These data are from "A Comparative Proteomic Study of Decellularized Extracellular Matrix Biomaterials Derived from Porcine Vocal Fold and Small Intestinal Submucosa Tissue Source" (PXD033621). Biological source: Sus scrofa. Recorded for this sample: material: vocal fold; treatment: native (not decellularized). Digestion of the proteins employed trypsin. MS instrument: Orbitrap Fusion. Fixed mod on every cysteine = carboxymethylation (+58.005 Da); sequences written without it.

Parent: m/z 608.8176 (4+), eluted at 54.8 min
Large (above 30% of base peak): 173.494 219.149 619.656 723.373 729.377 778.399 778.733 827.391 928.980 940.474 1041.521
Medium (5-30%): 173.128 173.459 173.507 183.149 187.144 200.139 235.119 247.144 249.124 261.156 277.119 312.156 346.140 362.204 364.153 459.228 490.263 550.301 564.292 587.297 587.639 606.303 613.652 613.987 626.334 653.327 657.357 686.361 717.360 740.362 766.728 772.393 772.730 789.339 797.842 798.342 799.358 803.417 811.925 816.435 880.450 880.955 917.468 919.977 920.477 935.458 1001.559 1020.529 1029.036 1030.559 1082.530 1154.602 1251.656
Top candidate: VFESLPHENKPLTLSSYQTNK (99%)
Modifications: none; Formula: C109H170N28O35; Monoisotopic mass: 2431.2383 Da; Explained intensity: 70%; Bond coverage: 17 of 20; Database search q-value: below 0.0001; Neutral mass: 2431.241 Da
Peak labels: 219.15: a2, 235.12: internal PH, 247.14: b2, 249.12: internal FE-CO, 261.16: y2, 277.12: internal FE, 346.14: internal FES-H2O, 362.20: y3, 364.15: internal FES, 490.26: y4, 606.30: internal PHENK, 619.66: y16^3, 626.33: y11^2, 653.33: y5, 657.36: y17^3, 686.36: y18^3, 729.38: y19^3, 740.36: y6, 778.40: y20^3, 778.73: y20^3 M+1, 803.42: y14-NH3^2, 811.93: y14^2, 827.39: y7, 880.45: y15^2, 880.96: y15^2 M+1, 919.98: y16-H2O^2, 928.98: y16^2, 940.47: y8, 1020.53: y18-NH3^2, 1029.04: y18^2, 1041.52: y9, 1154.60: y10, 1251.66: y11